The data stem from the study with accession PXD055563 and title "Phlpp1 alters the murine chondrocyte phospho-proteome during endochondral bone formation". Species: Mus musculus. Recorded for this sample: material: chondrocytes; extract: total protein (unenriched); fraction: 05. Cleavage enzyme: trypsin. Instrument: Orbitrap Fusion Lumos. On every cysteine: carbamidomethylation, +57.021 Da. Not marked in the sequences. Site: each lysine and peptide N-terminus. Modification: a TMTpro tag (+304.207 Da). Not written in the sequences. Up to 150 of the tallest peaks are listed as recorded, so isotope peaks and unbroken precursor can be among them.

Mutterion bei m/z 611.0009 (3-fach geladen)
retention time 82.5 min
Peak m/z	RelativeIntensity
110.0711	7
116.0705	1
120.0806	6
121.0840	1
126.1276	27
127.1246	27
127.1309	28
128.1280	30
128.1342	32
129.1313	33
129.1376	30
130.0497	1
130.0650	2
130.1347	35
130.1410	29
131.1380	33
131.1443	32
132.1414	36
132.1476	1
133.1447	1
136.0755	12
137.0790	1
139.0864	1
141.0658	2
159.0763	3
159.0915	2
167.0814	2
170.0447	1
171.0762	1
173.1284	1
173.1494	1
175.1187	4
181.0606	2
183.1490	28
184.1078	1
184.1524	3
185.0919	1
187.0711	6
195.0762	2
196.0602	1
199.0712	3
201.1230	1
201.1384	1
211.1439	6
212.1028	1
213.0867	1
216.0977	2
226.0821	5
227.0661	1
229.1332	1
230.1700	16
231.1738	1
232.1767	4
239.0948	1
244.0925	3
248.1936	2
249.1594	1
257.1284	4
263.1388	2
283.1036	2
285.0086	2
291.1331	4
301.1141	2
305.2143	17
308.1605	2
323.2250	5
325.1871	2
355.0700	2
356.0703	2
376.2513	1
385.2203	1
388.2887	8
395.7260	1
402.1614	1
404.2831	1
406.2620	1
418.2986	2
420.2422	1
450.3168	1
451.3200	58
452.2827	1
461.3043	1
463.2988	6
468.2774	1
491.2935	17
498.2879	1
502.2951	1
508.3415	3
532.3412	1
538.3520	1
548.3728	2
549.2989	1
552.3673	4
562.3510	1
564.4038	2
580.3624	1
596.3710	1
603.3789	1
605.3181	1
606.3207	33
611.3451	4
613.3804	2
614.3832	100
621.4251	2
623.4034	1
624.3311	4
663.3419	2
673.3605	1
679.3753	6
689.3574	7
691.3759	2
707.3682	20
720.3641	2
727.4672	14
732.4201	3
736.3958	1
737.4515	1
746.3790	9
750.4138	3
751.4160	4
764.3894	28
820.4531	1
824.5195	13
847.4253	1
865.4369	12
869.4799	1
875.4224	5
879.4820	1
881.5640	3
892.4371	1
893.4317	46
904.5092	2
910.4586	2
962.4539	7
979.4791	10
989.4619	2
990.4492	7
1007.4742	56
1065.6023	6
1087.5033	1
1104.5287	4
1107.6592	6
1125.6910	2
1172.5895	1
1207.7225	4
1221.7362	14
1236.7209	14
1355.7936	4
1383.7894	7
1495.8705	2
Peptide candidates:
- WDTGENPIYK (99%)
Theoretical neutral mass: 1829.9809 Da; Error: -0.0 ppm; Species: Mus musculus; Neutral mass: 1829.981 Da
Labelled peaks: y2 = 614.3832, y1 = 451.3200, b6 = 1007.4742, b5 = 893.4317, reporter ion = 132.1414, reporter ion = 130.1347, b2 = 606.3207, reporter ion = 129.1313, reporter ion = 131.1380, reporter ion = 131.1443, reporter ion = 128.1342, reporter ion = 128.1280, reporter ion = 129.1376, reporter ion = 130.1410, int. PI-CO = 183.1490, reporter ion = 127.1309, b4 = 764.3894, reporter ion = 127.1246, reporter ion = 126.1276, b3 = 707.3682, cleaved tag = 305.2143, b1 = 491.2935, y3 = 727.4672, y4 = 824.5195, a5 = 865.4369, immonium Y = 136.0755, a6 = 979.4791, b4-H2O = 746.3790, b6-NH3 = 990.4492, b3-H2O = 689.3574, a3 = 679.3753, int. GE = 187.0711, int. PI = 211.1439, a1 = 463.2988, b5-H2O = 875.4224, int. EN-H2O = 226.0821, b7 = 1104.5287, int. TG = 159.0763, int. EN = 244.0925, int. PI-CO isotope = 184.1524, immonium W = 159.0915, int. EN-CO = 216.0977, b6-H2O = 989.4619, int. GEN = 301.1141, int. GEN-H2O = 283.1036, int. NPI = 325.1871, int. TG-H2O = 141.0658, b7-NH3 = 1087.5033, reporter ion = 132.1476, int. NP = 212.1028, int. TGEN = 402.1614, y2-H2O = 596.3710, immonium Y isotope = 137.0790, a4 = 736.3958, reporter ion = 133.1447, int. NP-CO = 184.1078